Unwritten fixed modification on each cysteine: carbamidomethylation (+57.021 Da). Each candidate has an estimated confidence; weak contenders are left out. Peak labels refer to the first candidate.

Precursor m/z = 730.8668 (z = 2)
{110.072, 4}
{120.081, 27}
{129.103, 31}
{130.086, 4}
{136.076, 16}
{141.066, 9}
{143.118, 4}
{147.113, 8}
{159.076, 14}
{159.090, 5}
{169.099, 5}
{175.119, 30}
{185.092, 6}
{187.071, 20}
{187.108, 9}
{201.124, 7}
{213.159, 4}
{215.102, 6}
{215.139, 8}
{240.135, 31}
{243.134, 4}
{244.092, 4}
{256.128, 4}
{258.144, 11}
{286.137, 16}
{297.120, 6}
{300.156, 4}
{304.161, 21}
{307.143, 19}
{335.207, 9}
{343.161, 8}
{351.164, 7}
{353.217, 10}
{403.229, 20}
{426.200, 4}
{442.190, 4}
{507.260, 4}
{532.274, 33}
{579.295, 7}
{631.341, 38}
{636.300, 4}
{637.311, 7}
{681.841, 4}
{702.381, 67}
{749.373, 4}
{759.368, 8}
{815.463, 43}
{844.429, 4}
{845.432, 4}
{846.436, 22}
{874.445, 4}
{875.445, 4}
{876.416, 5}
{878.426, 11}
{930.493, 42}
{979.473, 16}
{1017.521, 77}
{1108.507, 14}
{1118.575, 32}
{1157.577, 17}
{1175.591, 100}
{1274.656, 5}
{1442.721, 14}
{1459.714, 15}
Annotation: 175.119 y1, 304.161 y2, 403.229 y3, 532.274 y4, 631.341 y5, 702.381 y6, 815.463 y7, 930.493 y8, 1017.521 y9, 1118.575 y10, 1175.591 y11, 1274.656 y12, 187.071 b2, 286.137 b3, 343.161 b4, 1157.577 b12, 579.295 y11-H2O^2, 426.200 b5-H2O, 159.076 a2, 258.144 a3, 187.108 internal DV-CO, 215.102 internal DV, 300.156 internal DLA
Suggested sequence: ADVGTSDLAVEVER
Estimated confidence: 0.99
Chemical formula: C60H101N17O25; Monoisotopic mass: 1459.7155 Da; Matched intensity: 62%; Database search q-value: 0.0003; Protein match: Aminotransferase class I/classII large domain-containing protein (SMACR_01883, A0A8S8ZY81); Neutral mass: 1459.719 Da

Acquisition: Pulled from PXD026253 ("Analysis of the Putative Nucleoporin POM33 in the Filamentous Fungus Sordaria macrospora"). The sample comes from Sordaria macrospora. The sample: material: mycelium; medium: biomalt maize medium (BMM), liquid; time: 3 days growth; extract: anti-TagRFP-T pulldown, in-gel tryptic digest. Proteins were proteolysed with trypsin. Data were collected on Q Exactive HF. Multiply charged fragments may be listed at their singly charged m/z, since the data were charge-deconvoluted.